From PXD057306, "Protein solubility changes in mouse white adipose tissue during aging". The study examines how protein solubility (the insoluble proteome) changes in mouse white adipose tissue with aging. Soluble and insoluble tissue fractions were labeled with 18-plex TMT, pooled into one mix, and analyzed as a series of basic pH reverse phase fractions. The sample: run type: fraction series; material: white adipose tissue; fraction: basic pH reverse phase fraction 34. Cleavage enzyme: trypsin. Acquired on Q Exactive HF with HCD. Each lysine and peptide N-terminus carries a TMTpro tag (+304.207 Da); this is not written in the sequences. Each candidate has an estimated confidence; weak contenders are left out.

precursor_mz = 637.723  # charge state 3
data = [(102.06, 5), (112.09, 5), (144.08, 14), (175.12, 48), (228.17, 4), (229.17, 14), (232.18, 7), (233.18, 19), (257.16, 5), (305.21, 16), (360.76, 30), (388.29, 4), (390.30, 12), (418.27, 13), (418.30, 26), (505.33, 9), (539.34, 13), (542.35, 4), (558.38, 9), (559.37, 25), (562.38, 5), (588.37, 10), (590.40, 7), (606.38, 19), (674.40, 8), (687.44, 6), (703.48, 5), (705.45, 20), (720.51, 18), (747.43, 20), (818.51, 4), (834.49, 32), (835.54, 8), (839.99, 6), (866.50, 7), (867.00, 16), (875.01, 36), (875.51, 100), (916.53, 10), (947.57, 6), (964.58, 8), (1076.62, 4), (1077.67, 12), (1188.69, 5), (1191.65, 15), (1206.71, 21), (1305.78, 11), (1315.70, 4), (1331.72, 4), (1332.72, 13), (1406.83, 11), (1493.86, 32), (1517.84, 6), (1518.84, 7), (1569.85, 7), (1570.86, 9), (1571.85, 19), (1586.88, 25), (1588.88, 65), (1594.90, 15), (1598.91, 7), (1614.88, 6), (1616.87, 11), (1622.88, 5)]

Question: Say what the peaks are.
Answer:
* 102.06 = imm(E)
* 112.09 = imm(R-NH3)
* 175.12 = y1+
* 305.21 = tag ion
* 360.76 = y3++
* 390.30 = a1+
* 418.27 = y4++
* 418.30 = b1+
* 505.33 = b2+
* 539.34 = y6++
* 588.37 = b3-H2O+
* 590.40 = y2-NH3+
* 606.38 = b3+
* 687.44 = b4-H2O+
* 703.48 = y3-NH3+
* 705.45 = b4+
* 720.51 = y3+
* 747.43 = y10++
* 818.51 = y4-NH3+
* 834.49 = b5+
* 835.54 = y4+
* 947.57 = b6+
* 964.58 = y5+
* 1076.62 = b7+
* 1077.67 = y6+
* 1188.69 = y7-H2O+
* 1191.65 = b8+
* 1206.71 = y7+
* 1305.78 = y8+
* 1406.83 = y9+
* 1493.86 = y10+

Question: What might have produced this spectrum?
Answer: ISTVELEDLKR (very strong)

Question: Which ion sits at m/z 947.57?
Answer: The ion b6+ accounts for m/z 947.57: the first 6 residues (ISTVEL), charge 1+.

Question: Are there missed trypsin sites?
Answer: The chain stayed uncut after K10, which makes 1.

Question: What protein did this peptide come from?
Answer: Asporin (Aspn, Q99MQ4), residues 246 to 256.

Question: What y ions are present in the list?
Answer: y1, y3, y4, y5, y6, y7, y8, y9 and y10.